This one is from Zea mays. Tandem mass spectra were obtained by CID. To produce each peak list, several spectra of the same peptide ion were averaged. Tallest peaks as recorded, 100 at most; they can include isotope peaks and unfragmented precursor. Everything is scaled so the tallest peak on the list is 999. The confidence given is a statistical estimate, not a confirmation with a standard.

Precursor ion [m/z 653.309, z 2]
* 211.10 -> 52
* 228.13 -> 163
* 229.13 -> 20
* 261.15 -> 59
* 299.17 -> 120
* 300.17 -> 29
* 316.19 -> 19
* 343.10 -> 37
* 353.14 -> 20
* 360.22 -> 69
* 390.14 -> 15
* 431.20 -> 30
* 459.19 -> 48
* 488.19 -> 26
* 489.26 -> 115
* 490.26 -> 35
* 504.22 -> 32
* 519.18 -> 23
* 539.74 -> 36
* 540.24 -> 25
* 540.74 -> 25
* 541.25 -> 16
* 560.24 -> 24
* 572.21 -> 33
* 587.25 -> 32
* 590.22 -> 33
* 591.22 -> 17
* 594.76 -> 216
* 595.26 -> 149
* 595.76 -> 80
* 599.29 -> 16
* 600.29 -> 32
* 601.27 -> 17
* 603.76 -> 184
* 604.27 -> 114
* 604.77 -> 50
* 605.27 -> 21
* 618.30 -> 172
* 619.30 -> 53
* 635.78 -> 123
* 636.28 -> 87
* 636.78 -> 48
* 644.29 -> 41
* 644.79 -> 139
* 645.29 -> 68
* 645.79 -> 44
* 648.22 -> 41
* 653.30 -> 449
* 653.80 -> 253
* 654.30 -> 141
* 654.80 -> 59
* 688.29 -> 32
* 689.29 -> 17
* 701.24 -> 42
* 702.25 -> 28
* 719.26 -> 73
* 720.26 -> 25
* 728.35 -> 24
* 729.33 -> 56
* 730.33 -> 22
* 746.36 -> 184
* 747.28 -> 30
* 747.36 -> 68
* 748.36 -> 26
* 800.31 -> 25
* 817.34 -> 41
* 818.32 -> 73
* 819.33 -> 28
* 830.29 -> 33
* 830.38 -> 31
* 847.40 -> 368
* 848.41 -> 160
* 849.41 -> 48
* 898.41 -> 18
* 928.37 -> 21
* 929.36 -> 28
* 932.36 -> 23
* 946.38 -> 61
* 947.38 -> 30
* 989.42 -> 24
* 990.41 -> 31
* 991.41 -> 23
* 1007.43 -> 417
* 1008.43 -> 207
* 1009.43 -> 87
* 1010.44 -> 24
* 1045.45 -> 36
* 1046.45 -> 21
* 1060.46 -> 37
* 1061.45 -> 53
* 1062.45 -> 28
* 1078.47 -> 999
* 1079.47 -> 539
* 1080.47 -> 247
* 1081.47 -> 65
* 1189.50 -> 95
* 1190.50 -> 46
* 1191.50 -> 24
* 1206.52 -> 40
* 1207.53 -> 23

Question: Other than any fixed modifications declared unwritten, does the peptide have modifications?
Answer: Yes. Modification list: carbamidomethylation on C4.

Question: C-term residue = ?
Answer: Lysine (K).

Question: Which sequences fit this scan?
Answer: VQAC[Carbamidomethyl]TQEEVNK
Estimated probability: 99%
Other contenders: -

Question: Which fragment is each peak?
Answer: b2-17 (211.10), b2 (228.13), b2 13C (229.13), y2 (261.15), b3 (299.17), b3 13C (300.17), y3 (360.22), int. C[Carbamidomethyl]TQ (390.14), a4 (431.20), b4 (459.19), int. TQEE (488.19), y4 (489.26), y4 13C (490.26), y8(2+) (504.22), int. C[Carbamidomethyl]TQE (519.18), y9(2+) (539.74), y9(2+) 13C (540.24), y9(2+) 13C2 (540.74), y9(2+) 13C3 (541.25), b5 (560.24), y10-18(2+) (594.76), y10-18(2+) 13C (595.26), y10-18(2+) 13C2 (595.76), y5-18 (600.29), y5-17 (601.27), y10(2+) (603.76), y10(2+) 13C (604.27), y10(2+) 13C2 (604.77), y10(2+) 13C3 (605.27), y5 (618.30), y5 13C (619.30), prec-18(2+) (644.29), prec-17(2+) (644.79), prec-17(2+) 13C (645.29), prec-17(2+) 13C2 (645.79), prec(2+) (653.30), prec(2+) 13C (653.80), prec(2+) 13C2 (654.30), prec(2+) 13C3 (654.80), b6 (688.29), b6 13C (689.29), y6-18 (728.35), y6-17 (729.33), y6-17 13C (730.33), y6 (746.36), y6 13C (747.36), y6 13C2 (748.36), b7-17 (800.31), b7 (817.34), y7-17 (830.38), y7 (847.40), y7 13C (848.41), y7 13C2 (849.41), b8-18 (928.37), b8-17 (929.36), b8 (946.38), b8 13C (947.38), y8-18 (989.42), y8-17 (990.41), y8-17 13C (991.41), y8 (1007.43), y8 13C (1008.43), y8 13C2 (1009.43), y8 13C3 (1010.44), b9 (1045.45), b9 13C (1046.45), y9-18 (1060.46), y9-17 (1061.45), y9-17 13C (1062.45), y9 (1078.47), y9 13C (1079.47), y9 13C2 (1080.47), y9 13C3 (1081.47), y10-17 (1189.50), y10-17 13C (1190.50), y10-17 13C2 (1191.50), y10 (1206.52), y10 13C (1207.53)

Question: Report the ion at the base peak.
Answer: m/z 1078.47: y9, the last 9 residues (ACTQEEVNK), charge 1+.